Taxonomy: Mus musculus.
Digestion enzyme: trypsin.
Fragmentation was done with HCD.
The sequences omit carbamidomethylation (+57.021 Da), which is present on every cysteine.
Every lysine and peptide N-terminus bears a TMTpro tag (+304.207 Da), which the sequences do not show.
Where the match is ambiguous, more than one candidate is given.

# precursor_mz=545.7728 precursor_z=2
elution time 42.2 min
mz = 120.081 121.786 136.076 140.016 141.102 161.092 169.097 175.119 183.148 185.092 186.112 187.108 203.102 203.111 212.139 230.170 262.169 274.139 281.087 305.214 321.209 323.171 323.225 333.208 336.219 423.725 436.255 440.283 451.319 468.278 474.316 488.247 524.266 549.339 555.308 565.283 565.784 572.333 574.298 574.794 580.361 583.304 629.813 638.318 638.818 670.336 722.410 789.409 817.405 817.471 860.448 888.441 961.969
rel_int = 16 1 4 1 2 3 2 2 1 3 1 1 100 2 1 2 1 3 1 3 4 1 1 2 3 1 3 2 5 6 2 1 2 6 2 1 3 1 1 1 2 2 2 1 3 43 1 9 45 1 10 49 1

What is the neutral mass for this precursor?
1089.531 Da, i.e. (m/z − 1.00728) × 2.

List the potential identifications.
* YSDFAPS [probable, 90%]

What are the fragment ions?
{"y2": 203.102, "b5": 888.441, "b4": 817.405, "b3": 670.336, "immonium F": 120.081, "a5": 860.448, "a4": 789.409, "b1": 468.278, "immonium Y": 136.076, "y2-H2O": 185.092, "y3": 274.139, "cleaved tag": 305.214, "AP-CO internal": 141.102, "b2": 555.308, "a1": 440.283, "AP internal": 169.097}

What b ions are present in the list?
b1, b2, b3, b4 and b5.

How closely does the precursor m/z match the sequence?
Since the calculated m/z is 545.7724, the error works out to +0.7 ppm.

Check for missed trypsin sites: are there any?
No.

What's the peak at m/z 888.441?
The m/z 888.441 peak is b5, meaning the first 5 residues (YSDFA), charge 1+.